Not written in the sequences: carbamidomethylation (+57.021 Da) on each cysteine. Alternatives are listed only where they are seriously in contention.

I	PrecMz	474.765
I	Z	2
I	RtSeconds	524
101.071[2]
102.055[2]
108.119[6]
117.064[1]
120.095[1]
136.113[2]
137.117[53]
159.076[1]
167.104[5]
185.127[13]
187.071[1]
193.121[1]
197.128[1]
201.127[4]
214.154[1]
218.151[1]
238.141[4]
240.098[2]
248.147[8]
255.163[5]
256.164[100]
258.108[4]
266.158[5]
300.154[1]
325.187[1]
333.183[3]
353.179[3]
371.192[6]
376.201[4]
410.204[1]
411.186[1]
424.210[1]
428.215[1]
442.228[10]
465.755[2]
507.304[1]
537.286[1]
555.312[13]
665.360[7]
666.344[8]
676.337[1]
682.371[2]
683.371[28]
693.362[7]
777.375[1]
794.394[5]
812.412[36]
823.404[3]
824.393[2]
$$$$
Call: K(+8)EQLADAR(+10) (confidence 99%)
Calculated mass: 947.5155 Da | Share of listed intensity explained: 71% | Backbone bonds with an ion: 7 of 7 | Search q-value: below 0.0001 | Protein's organism: Homo sapiens
Annotated peaks:
185.127  y1
256.164  y2
371.192  y3
442.228  y4
555.312  y5
683.371  y6
812.412  y7
266.158  b2
507.304  b4
693.362  b6
353.179  y3-H2O
665.360  y6-H2O
666.344  y6-NH3
333.183  y6-H2O^2
248.147  b2-H2O
676.337  b6-NH3
465.755  precursor-H2O^2
159.076  internal AD-CO
187.071  internal AD
240.098  internal EQ-H2O
258.108  internal EQ
300.154  internal LAD
428.215  internal QLAD
101.071  imm Q
102.055  imm E

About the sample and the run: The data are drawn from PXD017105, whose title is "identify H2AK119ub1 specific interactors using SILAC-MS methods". Origin (species): Homo sapiens. SILAC-labelled 293T nuclear extract; pull-down with biotinylated H2A or H2AK119ub1 mononucleosomes on streptavidin beads; light and heavy eluates combined, in-gel digested; nano-LC-MS/MS on Easy nLC 1000 with Q Exactive. Conditions of this sample: strain: HEK293T; material: nuclear extract pull-down; extract: mononucleosome pull-down, in-gel digest; bait: H2AK119ub1 mononucleosome and unmodified H2A mononucleosome mixed. The peptides result from digestion with trypsin. Fragment spectra were generated by HCD and measured on Q Exactive.